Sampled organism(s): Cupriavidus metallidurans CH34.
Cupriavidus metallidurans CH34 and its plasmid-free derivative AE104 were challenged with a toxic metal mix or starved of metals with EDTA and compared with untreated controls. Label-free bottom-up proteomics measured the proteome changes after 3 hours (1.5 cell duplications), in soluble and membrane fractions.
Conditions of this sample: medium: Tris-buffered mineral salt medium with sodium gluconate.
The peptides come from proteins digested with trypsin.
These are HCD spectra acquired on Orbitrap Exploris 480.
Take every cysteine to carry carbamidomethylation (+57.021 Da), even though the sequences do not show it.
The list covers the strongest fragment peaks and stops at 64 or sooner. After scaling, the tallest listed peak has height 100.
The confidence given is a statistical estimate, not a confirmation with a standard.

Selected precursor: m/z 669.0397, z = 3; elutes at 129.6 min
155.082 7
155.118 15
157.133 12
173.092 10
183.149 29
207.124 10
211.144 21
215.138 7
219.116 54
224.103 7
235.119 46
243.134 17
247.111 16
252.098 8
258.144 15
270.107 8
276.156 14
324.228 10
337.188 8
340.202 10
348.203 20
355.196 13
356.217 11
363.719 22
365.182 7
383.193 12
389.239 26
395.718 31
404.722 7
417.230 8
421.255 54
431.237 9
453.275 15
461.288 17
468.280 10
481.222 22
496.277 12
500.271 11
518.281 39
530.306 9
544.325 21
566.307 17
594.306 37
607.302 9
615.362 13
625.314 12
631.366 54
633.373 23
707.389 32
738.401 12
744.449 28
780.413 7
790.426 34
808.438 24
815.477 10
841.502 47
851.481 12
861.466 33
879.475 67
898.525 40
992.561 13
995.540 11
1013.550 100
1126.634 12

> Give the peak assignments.
y2	276.156
y3	389.239
y4	518.281
y5	631.366
y6	744.449
y7	841.502
y7(2+)	421.255
y8	898.525
y9	1013.550
y10	1126.634
b2	247.111
b4	481.222
b5	594.306
b6	707.389
b7	808.438
b7(2+)	404.722
b8	879.475
b9	992.561
y2-H2O	258.144
y4-H2O	500.271
y9-H2O	995.540
b5-CH4SO	530.306
b7-H2O	790.426
b7-H2O(2+)	395.718
b8-CH4SO	815.477
b8-H2O	861.466
b8-H2O(2+)	431.237
a2	219.116
a5	566.307
a8	851.481
internal GP	155.082
internal TA	173.092
internal PL-CO	183.149
internal PH-CO	207.124
internal PL	211.144
internal IT	215.138
internal PH	235.119
internal LE	243.134
internal N[+0.9840]GP	270.107
internal PLL	324.228
internal PHL	348.203
internal LLE	356.217
internal LN[+0.9840]GP	383.193
internal PHLI	461.288
internal PHLITA	633.373

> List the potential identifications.
- M[+15.9949]VPHLITALN[+0.9840]GPLLELEK 98%